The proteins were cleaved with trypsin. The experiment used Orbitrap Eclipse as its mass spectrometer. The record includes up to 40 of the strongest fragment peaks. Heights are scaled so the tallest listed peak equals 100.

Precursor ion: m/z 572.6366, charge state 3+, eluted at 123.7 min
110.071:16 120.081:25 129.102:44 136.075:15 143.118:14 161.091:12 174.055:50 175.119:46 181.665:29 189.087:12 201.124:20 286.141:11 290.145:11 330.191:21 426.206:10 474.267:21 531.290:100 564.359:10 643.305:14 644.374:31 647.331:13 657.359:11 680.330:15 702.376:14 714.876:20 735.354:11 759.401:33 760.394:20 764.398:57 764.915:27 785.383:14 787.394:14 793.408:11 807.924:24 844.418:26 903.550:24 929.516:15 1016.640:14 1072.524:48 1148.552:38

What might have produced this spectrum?
TSVDRLDGLDLGALDR
ID confidence: 99%
Also possible: none in contention

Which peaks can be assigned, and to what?
531.29 [y5]; 1072.52 [b10]; 175.12 [y1]; 759.40 [y7]; 644.37 [y6]; 844.42 [b8]; 807.92 [y15^2+]; 474.27 [y4]; 714.88 [y13^2+]; 929.52 [y9]; 787.39 [b7]; 189.09 [b2]; 161.09 [a2]; 290.15 [y2]; 286.14 [internal LDG]; 657.36 [y12^2+]

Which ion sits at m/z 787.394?
m/z 787.394 = b7; the first 7 residues (TSVDRLD), charge 1+.

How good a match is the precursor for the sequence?
The mass error is +1.7 ppm, as the calculated m/z is 572.6356.

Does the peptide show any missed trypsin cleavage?
The number of missed sites is 1: after R5.